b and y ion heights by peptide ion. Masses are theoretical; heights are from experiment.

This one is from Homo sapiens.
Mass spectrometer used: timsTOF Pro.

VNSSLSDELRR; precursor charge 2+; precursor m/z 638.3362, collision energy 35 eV
(214.1186 3660) [b2+]
(301.1506 5151) [b3+]
(331.2201 1575) [y2+]
(388.1827 1021) [b4+]
(444.3041 3276) [y3+]
(501.2667 979) [b5+]
(573.3467 10000) [y4+]
(588.2988 1830) [b6+]
(688.3737 2297) [y5+]
(703.3257 2510) [b7+]
(775.4057 3022) [y6+]
(888.4897 936) [y7+]
(975.5218 2595) [y8+]
(1062.5538 4851) [y9+]
(1101.5535 1320) [b10+]
(1176.5967 425) [y10+]

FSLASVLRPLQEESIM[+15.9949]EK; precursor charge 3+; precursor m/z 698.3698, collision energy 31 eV
(235.1077 1353) [b2+]
(276.1554 4058) [y2+]
(348.1918 4058) [b3+]
(419.2289 4294) [b4+]
(423.1908 2883) [y3+]
(437.7609 4766) [b8++]
(536.2748 2177) [y4+]
(605.3293 1882) [b6+]
(610.2974 3530) [y10++]
(623.3069 3235) [y5+]
(688.3480 3940) [y11++]
(744.8900 6118) [y12++]
(752.3495 765) [y6+]
(794.4242 5293) [y13++]
(837.9402 10000) [y14++]
(873.4587 8823) [y15++]
(874.5145 3176) [b8+]
(881.3921 1353) [y7+]
(930.0008 5942) [y16++]
(973.5168 647) [y17++]
(973.9982 4529) [b17++]
(1009.4507 588) [y8+]
(1219.5875 2000) [y10+]

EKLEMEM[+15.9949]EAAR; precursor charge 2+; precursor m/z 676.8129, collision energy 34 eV
(258.1448 6465) [b2+]
(317.1932 6831) [y3+]
(371.2289 8413) [b3+]
(446.2358 3660) [y4+]
(500.2715 6221) [b4+]
(593.2712 10000) [y5+]
(631.3120 1342) [b5+]
(722.3138 10000) [y6+]
(853.3542 7075) [y7+]
(982.3969 8169) [y8+]
(1095.4810 9634) [y9+]
(1107.4697 4390) [b9+]
(1223.5759 2683) [y10+]

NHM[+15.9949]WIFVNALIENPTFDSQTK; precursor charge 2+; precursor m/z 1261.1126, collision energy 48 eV
(248.1605 7109) [y2+]
(399.1445 5620) [b3+]
(463.2511 2148) [y4+]
(585.2238 2479) [b4+]
(698.3079 4875) [b5+]
(725.3464 10000) [y6+]
(845.3763 3967) [b6+]
(923.4469 3555) [y8+]
(944.4447 1736) [b7+]
(1037.4899 826) [y9+]
(1058.4877 3635) [b8+]
(1166.5323 4297) [y10+]
(1242.6088 1901) [b10+]
(1676.8490 3718) [y15+]

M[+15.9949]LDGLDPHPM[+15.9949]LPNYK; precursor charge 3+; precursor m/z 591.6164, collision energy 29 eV
(261.1267 3809) [b2+]
(310.1761 2593) [y2+]
(376.1537 1217) [b3+]
(391.1993 5239) [y6++]
(433.1751 2646) [b4+]
(439.7257 4392) [y7++]
(508.2551 4656) [y8++]
(521.2719 6880) [y4+]
(556.7815 10000) [y9++]
(614.2950 3757) [y10++]
(634.3559 2593) [y5+]
(661.2861 2751) [b6+]
(699.3477 3916) [y12++]
(732.3365 2646) [b13++]
(756.8612 3333) [y13++]
(781.3913 2487) [y6+]
(813.4033 3281) [y14++]
(878.4440 9312) [y7+]
(992.4506 1111) [b9+]
(1015.5030 529) [y8+]
(1112.5558 1852) [y9+]

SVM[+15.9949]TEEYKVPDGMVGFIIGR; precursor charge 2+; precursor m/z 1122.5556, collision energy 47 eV
(435.1908 8032) [b4+]
(662.3984 10000) [y6+]
(693.2760 8853) [b6+]
(856.3393 3936) [b7+]
(949.5288 4263) [y9+]
(1083.5027 3606) [b9+]
(1161.6085 1803) [y11+]
(1260.6769 7705) [y12+]
(1295.5824 2295) [b11+]
(1388.7719 7378) [y13+]

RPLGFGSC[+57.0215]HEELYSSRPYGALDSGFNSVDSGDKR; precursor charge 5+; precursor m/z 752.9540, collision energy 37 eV
(303.2139 7090) [y2+]
(418.2408 1541) [y3+]
(432.2145 2227) [y8++]
(475.2623 2295) [y4+]
(489.2360 3220) [y9++]
(506.7427 4453) [b9++]
(562.2944 1747) [y5+]
(571.2640 3528) [b10++]
(591.2809 1541) [y11++]
(628.3566 2157) [b6+]
(634.7969 1472) [y12++]
(635.7853 4246) [b11++]
(677.3213 10000) [y6+]
(692.3104 1130) [y13++]
(692.3273 3459) [b12++]
(715.3886 2808) [b7+]
(773.8590 2123) [b13++]
(776.3897 1678) [y7+]
(784.3710 3494) [y15++]
(817.3750 1849) [b14++]
(863.4218 2637) [y8+]
(875.4193 3081) [b8+]
(938.9416 445) [b16++]
(977.4647 1747) [y9+]
(1012.4781 1815) [b9+]
(1068.9996 2020) [b18++]
(1108.0223 1849) [y21++]
(1133.0289 1199) [b20++]
(1247.0845 1541) [b22++]
(1310.6173 1027) [y24++]
(1319.1112 1918) [b24++]
(1392.6454 2637) [b25++]

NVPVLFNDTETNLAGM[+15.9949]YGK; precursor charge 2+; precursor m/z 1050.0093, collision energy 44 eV
(367.1976 3088) [y3+]
(523.3239 8384) [b5+]
(571.2545 3381) [y5+]
(642.2916 8970) [y6+]
(670.3923 10000) [b6+]
(755.3756 3235) [y7+]
(869.4186 3530) [y8+]
(1099.5088 2942) [y10+]
(1200.5565 5586) [y11+]
(1315.5835 7939) [y12+]

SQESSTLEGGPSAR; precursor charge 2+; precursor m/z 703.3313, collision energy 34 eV
(216.0979 5806) [b2+]
(345.1405 3218) [b3+]
(430.2408 4080) [y4+]
(432.1725 2529) [b4+]
(487.2623 2585) [y5+]
(519.2045 2126) [b5+]
(544.2838 8735) [y6+]
(620.2522 3333) [b6+]
(673.3264 10000) [y7+]
(733.3363 4080) [b7+]
(786.4105 3794) [y8+]
(862.3788 3162) [b8+]
(887.4581 2988) [y9+]
(974.4902 2932) [y10+]
(976.4218 1265) [b10+]
(1061.5222 1322) [y11+]
(1190.5648 1781) [y12+]

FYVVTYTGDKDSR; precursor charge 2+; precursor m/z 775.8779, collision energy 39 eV
(262.1510 10000) [y2+]
(311.1390 8911) [b2+]
(377.1779 2305) [y3+]
(410.2074 7046) [b3+]
(505.2729 2000) [y4+]
(509.2758 2783) [b4+]
(610.3235 2827) [b5+]
(620.2998 2651) [y5+]
(677.3213 7695) [y6+]
(773.3868 913) [b6+]
(778.3690 5220) [y7+]
(874.4345 1434) [b7+]
(941.4323 5259) [y8+]
(1042.4800 8262) [y9+]
(1046.4829 3218) [b9+]
(1141.5483 5737) [y10+]
(1240.6168 1044) [y11+]
(1289.6049 1044) [b11+]

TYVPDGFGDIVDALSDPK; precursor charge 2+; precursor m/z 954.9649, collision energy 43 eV
(244.1656 4111) [y2+]
(265.1183 10000) [b2+]
(359.1925 1247) [y3+]
(364.1867 4614) [b3+]
(446.2245 1432) [y4+]
(461.2395 875) [b4+]
(559.3086 1724) [y5+]
(576.2664 769) [b5+]
(630.3457 1114) [y6+]
(633.2878 928) [b6+]
(745.3727 2678) [y7+]
(780.3563 1379) [b7+]
(837.3777 1432) [b8+]
(844.4411 2546) [y8+]
(952.4047 1061) [b9+]
(957.5251 1300) [y9+]
(1065.4888 1644) [b10+]
(1072.5521 1167) [y10+]
(1129.5735 2175) [y11+]
(1276.6420 1486) [y12+]
(1333.6635 1088) [y13+]
(1448.6903 557) [y14+]
(1463.7053 1088) [b14+]
(1545.7432 743) [y15+]
(1644.8115 292) [y16+]

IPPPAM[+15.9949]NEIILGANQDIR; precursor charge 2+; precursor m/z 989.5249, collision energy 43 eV
(288.2030 7373) [y2+]
(403.2299 7876) [y3+]
(531.2885 2625) [y4+]
(623.3221 4751) [b6+]
(716.3686 7998) [y6+]
(773.3900 1250) [y7+]
(866.4077 3625) [b8+]
(886.4741 5752) [y8+]
(979.4918 6377) [b9+]
(999.5582 6250) [y9+]
(1092.5758 2876) [b10+]
(1112.6422 6001) [y10+]
(1333.7184 10000) [b13+]